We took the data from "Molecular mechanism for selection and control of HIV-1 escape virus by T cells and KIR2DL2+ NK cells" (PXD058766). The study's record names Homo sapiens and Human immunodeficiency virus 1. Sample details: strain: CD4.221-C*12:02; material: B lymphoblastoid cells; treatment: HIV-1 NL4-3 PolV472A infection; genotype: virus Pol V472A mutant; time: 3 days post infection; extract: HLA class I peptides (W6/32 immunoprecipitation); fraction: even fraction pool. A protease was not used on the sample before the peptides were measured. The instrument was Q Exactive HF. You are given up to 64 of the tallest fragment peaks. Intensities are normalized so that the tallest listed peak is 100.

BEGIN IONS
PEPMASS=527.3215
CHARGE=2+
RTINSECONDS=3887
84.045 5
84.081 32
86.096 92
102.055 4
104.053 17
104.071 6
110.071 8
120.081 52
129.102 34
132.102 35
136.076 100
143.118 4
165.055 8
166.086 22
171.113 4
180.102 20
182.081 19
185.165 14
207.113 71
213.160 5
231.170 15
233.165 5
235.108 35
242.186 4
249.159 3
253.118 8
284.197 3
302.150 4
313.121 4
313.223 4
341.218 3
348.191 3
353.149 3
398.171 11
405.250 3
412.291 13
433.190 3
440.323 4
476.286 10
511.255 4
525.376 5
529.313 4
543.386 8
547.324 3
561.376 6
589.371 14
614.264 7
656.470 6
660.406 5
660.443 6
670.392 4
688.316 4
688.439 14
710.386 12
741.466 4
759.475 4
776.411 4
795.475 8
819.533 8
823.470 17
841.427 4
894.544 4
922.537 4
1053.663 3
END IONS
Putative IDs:
* YAYLKAIVL 99%
Mods: none | Formula: C53H84N10O12 | Calculated monoisotopic mass: 1052.6270 Da
Peaks accounted for: 84.081: immonium K-17, 86.096: immonium L/I, 132.102: y1, 136.076: immonium Y, 207.113: a2, 213.160: y2-18, 231.170: y2, 235.108: b2, 242.186: internal-LK, 284.197: internal-AIV, 313.223: internal-LKA, 348.191: internal-AYL, 398.171: b3, 405.250: internal-YLK, 412.291: internal-KAIV, 476.286: internal-AYLK, 511.255: b4, 543.386: y5, 656.470: y6, 710.386: b6, 795.475: a7, 819.533: y7, 823.470: b7, 894.544: a8, 922.537: b8